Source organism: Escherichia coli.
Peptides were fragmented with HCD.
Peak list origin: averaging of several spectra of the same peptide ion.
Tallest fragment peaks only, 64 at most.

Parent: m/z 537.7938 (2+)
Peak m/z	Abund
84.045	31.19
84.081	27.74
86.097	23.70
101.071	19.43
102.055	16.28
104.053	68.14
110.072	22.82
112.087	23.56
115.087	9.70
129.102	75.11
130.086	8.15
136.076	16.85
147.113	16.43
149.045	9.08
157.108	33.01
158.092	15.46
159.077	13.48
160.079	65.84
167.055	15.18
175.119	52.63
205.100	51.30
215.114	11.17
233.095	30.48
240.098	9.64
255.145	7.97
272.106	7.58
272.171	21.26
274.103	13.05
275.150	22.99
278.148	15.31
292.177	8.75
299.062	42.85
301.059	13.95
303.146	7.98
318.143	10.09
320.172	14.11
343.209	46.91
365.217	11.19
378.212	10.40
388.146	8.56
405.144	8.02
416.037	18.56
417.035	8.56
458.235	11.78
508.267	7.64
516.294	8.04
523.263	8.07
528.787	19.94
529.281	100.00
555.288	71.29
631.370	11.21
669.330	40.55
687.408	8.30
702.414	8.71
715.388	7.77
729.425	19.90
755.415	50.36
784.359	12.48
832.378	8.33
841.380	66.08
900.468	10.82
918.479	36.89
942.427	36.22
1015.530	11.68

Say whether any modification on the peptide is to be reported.
No, there is none to report.

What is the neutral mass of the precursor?
1073.573 Da, where the mass equals 2 times (m/z − 1.00728).

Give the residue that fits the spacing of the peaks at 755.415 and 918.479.
The match is tyrosine (Y): gap 163.064, residue mass 163.063.

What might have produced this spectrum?
RYPVAQGAGR [99%]

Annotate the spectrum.
84.045 -> Imm-Q-NH3, 101.071 -> Imm-Q, 112.087 -> Imm-R-NH3, 136.076 -> Imm-Y, 157.108 -> y1-H2O, 158.092 -> y1-NH3, 175.119 -> y1, 215.114 -> y2-NH3, 292.177 -> a2, 303.146 -> b2-NH3, 320.172 -> b2, 378.212 -> y8^2, 516.294 -> b4, 528.787 -> parent-H2O^2, 529.281 -> parent-NH3^2, 715.388 -> b6, 755.415 -> y8, 900.468 -> b9, 918.479 -> y9

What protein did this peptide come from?
8-amino-7-oxononanoate synthase (bioF, P12998), residues 23 to 32.